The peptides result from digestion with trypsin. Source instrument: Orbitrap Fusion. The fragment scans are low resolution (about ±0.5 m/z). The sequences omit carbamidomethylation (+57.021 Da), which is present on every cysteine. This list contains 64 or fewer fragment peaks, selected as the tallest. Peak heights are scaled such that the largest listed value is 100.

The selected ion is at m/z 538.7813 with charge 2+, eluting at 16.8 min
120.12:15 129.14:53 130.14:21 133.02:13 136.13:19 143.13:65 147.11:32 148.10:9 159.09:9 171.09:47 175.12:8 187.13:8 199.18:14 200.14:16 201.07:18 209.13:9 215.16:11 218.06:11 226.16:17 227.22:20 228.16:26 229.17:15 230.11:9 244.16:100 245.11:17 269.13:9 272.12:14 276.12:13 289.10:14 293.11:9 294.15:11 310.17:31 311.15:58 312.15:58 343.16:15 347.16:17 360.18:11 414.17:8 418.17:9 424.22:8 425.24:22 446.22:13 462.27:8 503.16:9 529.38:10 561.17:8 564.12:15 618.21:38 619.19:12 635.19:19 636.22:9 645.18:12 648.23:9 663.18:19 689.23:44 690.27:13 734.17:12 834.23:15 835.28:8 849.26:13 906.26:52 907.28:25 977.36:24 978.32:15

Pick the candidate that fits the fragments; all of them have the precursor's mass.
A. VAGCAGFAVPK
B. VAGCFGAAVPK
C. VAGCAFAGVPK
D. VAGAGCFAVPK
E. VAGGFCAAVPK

Choose A, VAGCAGFAVPK.

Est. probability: 99%
Interpreted peaks: y1+ 147.11 | y2+ 244.16 | y3+ 343.16 | y4+ 414.17 | y5+ 561.17 | y6+ 618.21 | y6++ 310.17 | y7+ 689.23 | y8+ 849.26 | y8++ 425.24 | y9+ 906.26 | y10+ 977.36 | b2+ 171.09 | b3+ 228.16 | b7+ 663.18 | b8+ 734.17 | y1-H2O+ 129.14 | b7-H2O+ 645.18 | a2+ 143.13 | a3+ 200.14 | a4+ 360.18 | Imm-F 120.12 | y6+ isotope 619.19 | y7+ isotope 690.27 | y9+ isotope 907.28 | y10+ isotope 978.32